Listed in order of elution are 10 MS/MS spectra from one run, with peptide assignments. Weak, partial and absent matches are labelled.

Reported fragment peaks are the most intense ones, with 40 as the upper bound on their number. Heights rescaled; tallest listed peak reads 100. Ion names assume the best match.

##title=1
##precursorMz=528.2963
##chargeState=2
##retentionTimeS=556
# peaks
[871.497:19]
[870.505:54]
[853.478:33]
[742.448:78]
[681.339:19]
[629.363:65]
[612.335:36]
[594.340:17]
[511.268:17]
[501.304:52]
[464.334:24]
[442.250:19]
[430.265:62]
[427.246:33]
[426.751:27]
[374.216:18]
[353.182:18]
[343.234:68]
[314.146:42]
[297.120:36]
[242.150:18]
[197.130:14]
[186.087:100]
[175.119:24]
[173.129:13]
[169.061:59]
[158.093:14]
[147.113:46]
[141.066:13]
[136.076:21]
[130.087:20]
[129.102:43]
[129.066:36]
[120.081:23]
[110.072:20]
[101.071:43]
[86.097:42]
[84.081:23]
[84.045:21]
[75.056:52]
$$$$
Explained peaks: 84.045 -> immonium Q-NH3; 84.081 -> immonium K-NH3; 86.097 -> immonium L/I; 101.071 -> immonium Q; 129.102 -> y1-H2O; 130.087 -> y1-NH3; 147.113 -> y1; 158.093 -> a2; 169.061 -> b2-NH3; 186.087 -> b2; 242.150 -> y5-H2O^2; 297.120 -> b3-NH3; 314.146 -> b3; 426.751 -> y8-H2O^2; 427.246 -> y8-NH3^2; 501.304 -> y5; 612.335 -> y6-NH3; 629.363 -> y6; 742.448 -> y7; 853.478 -> y8-NH3; 870.505 -> y8
Candidate sequences:
- GQQLQPSAVK [highly likely, 95%]

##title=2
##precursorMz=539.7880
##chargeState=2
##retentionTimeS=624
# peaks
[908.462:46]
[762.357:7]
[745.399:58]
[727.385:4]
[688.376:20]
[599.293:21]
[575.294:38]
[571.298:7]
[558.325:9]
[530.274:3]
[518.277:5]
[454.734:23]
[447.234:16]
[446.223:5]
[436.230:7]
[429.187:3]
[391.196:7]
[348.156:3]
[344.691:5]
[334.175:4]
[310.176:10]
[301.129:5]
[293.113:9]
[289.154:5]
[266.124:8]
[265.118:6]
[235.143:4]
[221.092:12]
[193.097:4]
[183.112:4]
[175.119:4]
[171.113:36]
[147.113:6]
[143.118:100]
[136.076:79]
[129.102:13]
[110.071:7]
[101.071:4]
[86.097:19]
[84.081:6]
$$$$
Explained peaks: 84.081 -> immonium K-NH3; 86.097 -> immonium L/I; 110.071 -> immonium H; 129.102 -> y1-H2O; 136.076 -> immonium Y; 143.118 -> a2; 147.113 -> y1; 171.113 -> b2; 193.097 -> int(GY-CO); 221.092 -> int(GY); 301.129 -> int(HY); 310.176 -> y2; 334.175 -> b3; 436.230 -> int(IANH); 446.223 -> y7-NH3^2; 447.234 -> y3; 454.734 -> y7^2; 745.399 -> y6; 908.462 -> y7
Candidate sequences:
- LGYIANHYK [more likely than not, 65%]

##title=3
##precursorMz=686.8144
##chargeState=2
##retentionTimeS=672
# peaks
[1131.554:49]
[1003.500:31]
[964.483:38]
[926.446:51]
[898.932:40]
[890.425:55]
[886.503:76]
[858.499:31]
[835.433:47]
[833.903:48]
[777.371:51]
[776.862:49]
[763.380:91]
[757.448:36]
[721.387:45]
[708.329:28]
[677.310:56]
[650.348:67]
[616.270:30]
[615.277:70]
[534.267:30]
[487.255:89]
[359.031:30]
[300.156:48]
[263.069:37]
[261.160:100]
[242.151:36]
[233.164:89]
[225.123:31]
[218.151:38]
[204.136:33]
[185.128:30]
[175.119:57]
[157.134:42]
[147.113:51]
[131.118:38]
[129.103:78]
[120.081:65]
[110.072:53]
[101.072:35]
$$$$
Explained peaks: 101.072 -> immonium Q; 129.103 -> y1-H2O; 147.113 -> y1; 157.134 -> a2; 185.128 -> b2; 218.151 -> y2; 300.156 -> b3; 534.267 -> y5; 763.380 -> y7; 926.446 -> y8
Candidate sequences:
- LADM[+15.9949]YTQMNAAK [highly likely, 90%]

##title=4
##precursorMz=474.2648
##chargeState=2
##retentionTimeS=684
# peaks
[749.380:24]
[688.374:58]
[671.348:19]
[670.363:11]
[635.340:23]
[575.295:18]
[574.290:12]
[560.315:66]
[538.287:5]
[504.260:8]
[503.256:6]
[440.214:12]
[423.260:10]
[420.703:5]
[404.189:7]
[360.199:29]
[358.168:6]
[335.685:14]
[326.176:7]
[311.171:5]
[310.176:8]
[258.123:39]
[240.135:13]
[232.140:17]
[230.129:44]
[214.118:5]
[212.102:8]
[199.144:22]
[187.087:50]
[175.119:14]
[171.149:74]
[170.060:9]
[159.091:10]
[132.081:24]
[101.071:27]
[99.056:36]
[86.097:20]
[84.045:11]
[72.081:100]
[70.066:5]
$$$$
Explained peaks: 70.066 -> immonium P; 72.081 -> immonium V; 86.097 -> immonium L/I; 171.149 -> a2; 199.144 -> b2; 310.176 -> y2; 311.171 -> int(VNP); 423.260 -> y3; 440.214 -> int(NPDL); 538.287 -> y4; 635.340 -> y5; 749.380 -> y6
Candidate sequences:
- VVNPDLYK [more likely than not, 80%]

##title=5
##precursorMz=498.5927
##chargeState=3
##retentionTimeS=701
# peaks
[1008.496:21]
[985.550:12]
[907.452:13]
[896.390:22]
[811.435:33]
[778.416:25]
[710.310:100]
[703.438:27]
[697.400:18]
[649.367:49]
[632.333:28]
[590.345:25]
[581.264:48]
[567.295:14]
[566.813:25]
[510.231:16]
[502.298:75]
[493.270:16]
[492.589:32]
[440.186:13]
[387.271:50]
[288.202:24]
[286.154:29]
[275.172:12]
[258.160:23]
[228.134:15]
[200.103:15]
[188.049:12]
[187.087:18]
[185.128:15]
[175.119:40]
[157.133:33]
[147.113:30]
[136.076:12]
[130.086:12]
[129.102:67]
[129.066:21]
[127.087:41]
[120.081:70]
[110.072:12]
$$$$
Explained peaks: 120.081 -> immonium F; 175.119 -> y1; 288.202 -> y2; 387.271 -> y3; 492.589 -> precursor-H2O^3; 502.298 -> y4; 649.367 -> y5; 778.416 -> y6; 907.452 -> y7; 1008.496 -> y8
Candidate sequences:
- QQTKTEEFDVIR [almost certain, 99%]

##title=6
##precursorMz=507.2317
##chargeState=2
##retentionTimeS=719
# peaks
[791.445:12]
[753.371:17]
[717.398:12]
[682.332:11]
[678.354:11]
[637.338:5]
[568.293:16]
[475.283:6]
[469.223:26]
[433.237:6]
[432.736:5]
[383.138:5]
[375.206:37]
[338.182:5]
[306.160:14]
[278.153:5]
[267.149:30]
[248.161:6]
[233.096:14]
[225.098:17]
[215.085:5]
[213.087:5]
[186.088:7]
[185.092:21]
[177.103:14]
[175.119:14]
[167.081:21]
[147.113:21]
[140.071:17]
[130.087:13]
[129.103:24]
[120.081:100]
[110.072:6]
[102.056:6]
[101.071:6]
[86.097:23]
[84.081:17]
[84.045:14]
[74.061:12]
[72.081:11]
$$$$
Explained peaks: 72.081 -> immonium V; 84.045 -> immonium E-H2O; 102.056 -> a1; 175.119 -> y1; 233.096 -> a2; 306.160 -> y2; 469.223 -> y3; 568.293 -> y4; 682.332 -> y5; 753.371 -> y6
Candidate sequences:
- EMANVYMR [almost certain, 98%]

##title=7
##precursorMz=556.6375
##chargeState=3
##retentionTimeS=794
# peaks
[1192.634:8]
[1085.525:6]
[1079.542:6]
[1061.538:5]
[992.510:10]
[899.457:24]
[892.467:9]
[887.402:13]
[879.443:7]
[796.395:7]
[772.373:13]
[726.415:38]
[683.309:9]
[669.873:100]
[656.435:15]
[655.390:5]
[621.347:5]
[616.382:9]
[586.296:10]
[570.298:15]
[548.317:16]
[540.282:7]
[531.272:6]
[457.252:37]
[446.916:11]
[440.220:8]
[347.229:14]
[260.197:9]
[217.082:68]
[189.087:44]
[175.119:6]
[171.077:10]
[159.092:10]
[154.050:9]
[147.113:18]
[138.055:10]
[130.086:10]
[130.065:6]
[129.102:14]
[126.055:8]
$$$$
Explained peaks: 129.102 -> y1-H2O; 130.086 -> y1-NH3; 147.113 -> y1; 189.087 -> a2; 217.082 -> b2; 260.197 -> y2; 347.229 -> y3; 440.220 -> b8-H2O^2; 446.916 -> y12^3; 548.317 -> y10-NH3^2; 621.347 -> y11^2; 656.435 -> y6; 669.873 -> y12^2; 683.309 -> int(PENARD); 726.415 -> y13^2
Candidate sequences:
- SELPENARDPVISLK [almost certain, 98%]

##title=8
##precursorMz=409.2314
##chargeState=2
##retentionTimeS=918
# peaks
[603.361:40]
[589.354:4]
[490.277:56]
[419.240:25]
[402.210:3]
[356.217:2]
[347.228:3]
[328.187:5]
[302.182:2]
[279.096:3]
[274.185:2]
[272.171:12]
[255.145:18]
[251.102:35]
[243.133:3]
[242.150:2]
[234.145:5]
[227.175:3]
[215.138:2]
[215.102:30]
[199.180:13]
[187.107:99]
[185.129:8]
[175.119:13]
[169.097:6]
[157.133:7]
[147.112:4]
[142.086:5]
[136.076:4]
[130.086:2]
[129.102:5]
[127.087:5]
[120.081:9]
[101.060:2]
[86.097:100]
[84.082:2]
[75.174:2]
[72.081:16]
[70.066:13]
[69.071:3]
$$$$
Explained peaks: 70.066 -> immonium P; 72.081 -> immonium V; 86.097 -> immonium L/I; 120.081 -> immonium F; 157.133 -> int(IA-CO); 175.119 -> y1; 185.129 -> int(IA); 187.107 -> a2; 215.102 -> b2; 255.145 -> y2-NH3; 272.171 -> y2; 302.182 -> y5^2; 328.187 -> b3; 402.210 -> y3-NH3; 419.240 -> y3; 490.277 -> y4; 603.361 -> y5
Candidate sequences:
- DVIAFPR [highly likely, 85%]

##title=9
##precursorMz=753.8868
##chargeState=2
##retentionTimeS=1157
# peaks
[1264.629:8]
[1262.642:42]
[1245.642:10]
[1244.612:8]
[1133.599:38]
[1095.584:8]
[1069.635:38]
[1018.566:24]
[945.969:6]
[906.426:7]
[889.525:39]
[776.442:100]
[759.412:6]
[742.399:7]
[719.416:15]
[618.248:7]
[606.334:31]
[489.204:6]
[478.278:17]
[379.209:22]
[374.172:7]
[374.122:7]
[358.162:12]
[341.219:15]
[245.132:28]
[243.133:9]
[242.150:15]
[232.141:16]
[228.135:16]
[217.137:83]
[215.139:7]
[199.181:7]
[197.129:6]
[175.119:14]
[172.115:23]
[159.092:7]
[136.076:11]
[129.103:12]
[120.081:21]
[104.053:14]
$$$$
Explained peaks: 104.053 -> immonium M; 120.081 -> immonium F; 175.119 -> y1; 215.139 -> int(LE-CO); 217.137 -> a2; 228.135 -> int(QV); 232.141 -> y2; 242.150 -> int(IQ); 243.133 -> int(LE); 245.132 -> b2; 341.219 -> int(IQV); 358.162 -> int(LED); 374.122 -> int(EDE); 374.172 -> b3; 379.209 -> y3; 478.278 -> y4; 489.204 -> b4; 606.334 -> y5; 618.248 -> b5; 719.416 -> y6; 759.412 -> y7-NH3; 776.442 -> y7; 889.525 -> y8; 1018.566 -> y9; 1133.599 -> y10; 1244.612 -> y11-H2O; 1262.642 -> y11
Candidate sequences:
- MLEDELGIQVFGR [almost certain, 99%]

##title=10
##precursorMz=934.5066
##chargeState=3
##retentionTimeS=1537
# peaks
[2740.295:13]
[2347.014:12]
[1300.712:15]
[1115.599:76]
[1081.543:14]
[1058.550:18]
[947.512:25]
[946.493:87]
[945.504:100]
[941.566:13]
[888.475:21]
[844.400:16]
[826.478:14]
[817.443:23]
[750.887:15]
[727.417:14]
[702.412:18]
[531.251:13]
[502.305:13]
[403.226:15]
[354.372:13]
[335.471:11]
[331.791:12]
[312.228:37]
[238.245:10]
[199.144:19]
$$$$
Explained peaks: no ion series assigned
Candidate sequences: none found

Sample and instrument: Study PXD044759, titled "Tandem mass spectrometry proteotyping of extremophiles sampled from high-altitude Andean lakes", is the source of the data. Environmental isolates cultivated from high-altitude Andean lakes were identified by tandem mass spectrometry proteotyping and compared with 16S rRNA gene sequencing. This dataset holds the shotgun proteome of isolate SS13, a potential new genus related to Chromatiaceae/Alteromonadaceae, searched against a Rheinheimera pan-proteome and its own genome-derived database. Sample conditions: organism: unclassified Chromatiaceae bacterium; strain: isolate SS13; material: cells. Protease: trypsin. Instrument | Q Exactive HF.